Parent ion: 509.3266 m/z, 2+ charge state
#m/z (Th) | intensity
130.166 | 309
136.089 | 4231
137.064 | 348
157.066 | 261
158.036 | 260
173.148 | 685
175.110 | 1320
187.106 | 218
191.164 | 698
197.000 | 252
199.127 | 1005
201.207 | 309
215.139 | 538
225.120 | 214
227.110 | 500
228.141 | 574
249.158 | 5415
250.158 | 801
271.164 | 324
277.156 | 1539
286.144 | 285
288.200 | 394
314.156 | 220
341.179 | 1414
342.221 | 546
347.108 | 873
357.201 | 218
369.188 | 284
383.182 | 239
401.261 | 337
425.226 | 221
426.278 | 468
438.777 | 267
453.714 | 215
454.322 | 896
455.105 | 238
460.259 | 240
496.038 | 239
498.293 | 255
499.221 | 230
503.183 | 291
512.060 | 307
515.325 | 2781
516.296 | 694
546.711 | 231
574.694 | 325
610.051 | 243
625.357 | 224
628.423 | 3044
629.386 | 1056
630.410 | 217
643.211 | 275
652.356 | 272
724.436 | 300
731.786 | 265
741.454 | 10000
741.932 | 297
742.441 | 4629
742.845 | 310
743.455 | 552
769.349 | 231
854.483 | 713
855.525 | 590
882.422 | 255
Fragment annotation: 288.200 -> y2, 515.325 -> y4, 628.423 -> y5, 277.156 -> b2, 498.293 -> y4-NH3, 249.158 -> a2, 250.158 -> a2 iso1
Rank 1: YILINLIR (99%)
PTMs: none; Chemical formula: C49H84N12O11; Error: +0.4 ppm; Explained intensity: 25%; Bonds covered: 4 of 7; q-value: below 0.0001; Protein match: Glycosyl transferase, family 2 (Tery_3371, Q10Z51); Residues: 103-110; Measured neutral mass: 1016.639 Da

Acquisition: organism=Trichodesmium erythraeum IMS101. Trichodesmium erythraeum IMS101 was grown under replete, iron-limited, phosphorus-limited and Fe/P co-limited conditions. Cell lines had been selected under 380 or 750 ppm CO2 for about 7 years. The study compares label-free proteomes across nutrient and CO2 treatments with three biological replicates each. Recorded for this sample: strain: IMS101. Protease for the digest: trypsin. MS/MS acquired on Orbitrap Fusion.